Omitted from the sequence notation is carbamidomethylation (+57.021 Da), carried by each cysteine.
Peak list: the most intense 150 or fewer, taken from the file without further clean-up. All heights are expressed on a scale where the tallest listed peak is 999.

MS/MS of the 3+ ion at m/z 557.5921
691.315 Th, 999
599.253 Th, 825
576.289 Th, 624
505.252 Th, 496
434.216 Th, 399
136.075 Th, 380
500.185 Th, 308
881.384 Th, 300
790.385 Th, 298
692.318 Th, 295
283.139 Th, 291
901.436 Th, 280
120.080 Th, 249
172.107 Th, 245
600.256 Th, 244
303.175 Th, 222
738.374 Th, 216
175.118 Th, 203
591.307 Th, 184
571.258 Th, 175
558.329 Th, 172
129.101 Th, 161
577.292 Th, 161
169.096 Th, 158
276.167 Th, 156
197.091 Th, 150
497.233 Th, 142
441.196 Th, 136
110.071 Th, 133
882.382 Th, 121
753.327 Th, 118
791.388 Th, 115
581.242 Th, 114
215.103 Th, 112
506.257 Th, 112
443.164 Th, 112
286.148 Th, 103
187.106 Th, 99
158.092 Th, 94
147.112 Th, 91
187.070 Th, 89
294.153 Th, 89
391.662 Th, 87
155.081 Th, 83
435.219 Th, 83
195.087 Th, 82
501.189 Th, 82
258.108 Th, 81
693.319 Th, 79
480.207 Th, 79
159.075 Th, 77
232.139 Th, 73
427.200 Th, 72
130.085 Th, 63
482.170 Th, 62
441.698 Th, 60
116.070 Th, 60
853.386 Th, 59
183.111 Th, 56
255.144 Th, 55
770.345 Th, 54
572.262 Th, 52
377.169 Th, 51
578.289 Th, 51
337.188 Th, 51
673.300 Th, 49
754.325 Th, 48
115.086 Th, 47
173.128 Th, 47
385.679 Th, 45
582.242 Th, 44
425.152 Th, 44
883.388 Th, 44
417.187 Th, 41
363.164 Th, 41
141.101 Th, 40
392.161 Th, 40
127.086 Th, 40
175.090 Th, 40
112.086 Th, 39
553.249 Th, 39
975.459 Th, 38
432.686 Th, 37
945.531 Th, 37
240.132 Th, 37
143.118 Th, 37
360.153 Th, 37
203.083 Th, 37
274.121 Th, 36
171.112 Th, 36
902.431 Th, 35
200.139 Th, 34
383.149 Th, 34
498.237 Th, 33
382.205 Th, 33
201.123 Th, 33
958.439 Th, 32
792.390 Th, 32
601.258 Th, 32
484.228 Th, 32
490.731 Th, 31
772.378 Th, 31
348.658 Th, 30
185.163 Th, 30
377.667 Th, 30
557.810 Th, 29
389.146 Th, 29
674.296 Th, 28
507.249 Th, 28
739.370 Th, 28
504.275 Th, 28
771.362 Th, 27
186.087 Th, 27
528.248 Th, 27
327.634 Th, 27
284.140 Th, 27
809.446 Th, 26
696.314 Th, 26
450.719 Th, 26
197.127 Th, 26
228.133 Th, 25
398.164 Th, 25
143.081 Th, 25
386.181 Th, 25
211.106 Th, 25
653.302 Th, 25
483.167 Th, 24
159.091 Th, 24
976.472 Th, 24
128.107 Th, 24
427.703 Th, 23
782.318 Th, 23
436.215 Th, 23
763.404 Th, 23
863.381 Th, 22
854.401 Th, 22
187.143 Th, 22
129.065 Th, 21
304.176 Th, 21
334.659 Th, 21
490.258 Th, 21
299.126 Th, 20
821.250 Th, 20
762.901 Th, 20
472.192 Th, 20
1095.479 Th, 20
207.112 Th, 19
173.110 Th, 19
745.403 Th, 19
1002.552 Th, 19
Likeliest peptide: DW[+3.9949]HGVPGQVDAAMAGR [fairly confident, 85%]
PTMs: oxidation to kynurenine on W2; Elemental formula: C70H107N23O23S; Monoisotopic mass: 1669.7631 Da; Cleavages seen: 13 of 15; Source protein: Vitronectin (VTN, P04004); Organism: Homo sapiens; Residues the ladder does not order: D1-H3
Peak labels: 691.315 y7; 599.253 b5; 576.289 y6; 505.252 y5; 434.216 y4; 500.185 b4; 881.384 b8; 790.385 y8; 692.318 y7 13C; 283.139 int PGQ; 600.256 b5 13C; 303.175 y3; 175.118 y1; 571.258 a5; 577.292 y6 13C; 497.233 int PGQVD; 441.196 b8^2+; 110.071 H immonium; 882.382 b8 13C; 753.327 b7; 791.388 y8 13C; 581.242 b5-H2O; 215.103 int VD; 506.257 y5 13C; 443.164 b3; 286.148 y3-NH3; 187.106 int VD-CO; 158.092 y1-NH3; 187.070 int DA; 294.153 int HGV; 155.081 int PG; 435.219 y4 13C; 195.087 int HG; 501.189 b4 13C; 258.108 int DAA; 693.319 y7 13C2; 159.075 int DA-CO; 232.139 y2; 441.698 b8^2+ 13C; 853.386 a8; 572.262 a5 13C; 377.169 b7^2+; 673.300 y7-H2O; 754.325 b7 13C; 115.086 int AA-CO; 582.242 b5-H2O 13C; 425.152 b3-H2O; 883.388 b8 13C2; 417.187 y4-NH3; 127.086 int PG-CO; 175.090 int AM-CO; 112.086 R-NH3 immonium; 975.459 y10; 432.686 b8-NH3^2+; 203.083 int AM; 274.121 int AAM; 200.139 int QV-CO; 498.237 int PGQVD 13C; 382.205 int VPGQ; 958.439 y10-NH3; 792.390 y8 13C2; 601.258 b5 13C2; 484.228 int W[+3.9949]HGV; 490.731 b9^2+; 772.378 y8-H2O; 348.658 b6^2+; 377.667 b7^2+ 13C; 389.146 int DAAM; 186.087 int GQ; 528.248 y11-NH3^2+; 284.140 int PGQ 13C; 450.719 y9-H2O^2+; 197.127 int VP; 228.133 int QV; 143.081 int AA; 159.091 W immonium; 863.381 b8-H2O; 129.065 int AG; 304.176 y3 13C; 472.192 a4; 1095.479 b10

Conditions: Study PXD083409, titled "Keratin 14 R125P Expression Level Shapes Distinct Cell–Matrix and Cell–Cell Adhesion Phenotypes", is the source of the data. Sample source (organism): Homo sapiens. The digestion used trypsin. The instrument was Q Exactive HF.